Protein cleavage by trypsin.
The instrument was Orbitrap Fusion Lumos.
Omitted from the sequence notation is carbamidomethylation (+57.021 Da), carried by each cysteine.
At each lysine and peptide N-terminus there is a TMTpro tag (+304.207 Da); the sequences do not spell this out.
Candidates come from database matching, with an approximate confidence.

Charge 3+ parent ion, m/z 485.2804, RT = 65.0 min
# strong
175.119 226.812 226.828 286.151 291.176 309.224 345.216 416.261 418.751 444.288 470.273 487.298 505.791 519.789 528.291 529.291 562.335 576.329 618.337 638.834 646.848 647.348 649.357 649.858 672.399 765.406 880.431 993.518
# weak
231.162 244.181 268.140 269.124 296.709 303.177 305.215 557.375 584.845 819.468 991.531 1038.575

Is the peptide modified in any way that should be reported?
Nope.

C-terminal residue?
That is arginine (R).

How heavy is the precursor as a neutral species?
(m/z − 1.00728) × 3 = 1452.819 Da.

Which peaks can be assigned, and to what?
175.119: y1+; 231.162: b1++; 286.151: y2-NH3+; 303.177: y2+; 305.215: tag ion; 345.216: b3++; 416.261: y3+; 418.751: b4++; 470.273: y4-NH3+; 487.298: y4+; 519.789: b6++; 557.375: b2-NH3+; 576.329: b7++; 618.337: y5+; 672.399: b3-NH3+; 765.406: y6+; 819.468: b4-NH3+; 880.431: y7+; 993.518: y8+; 1038.575: b6+

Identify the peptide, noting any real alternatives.
RIDFMALQR
Estimated confidence: 99%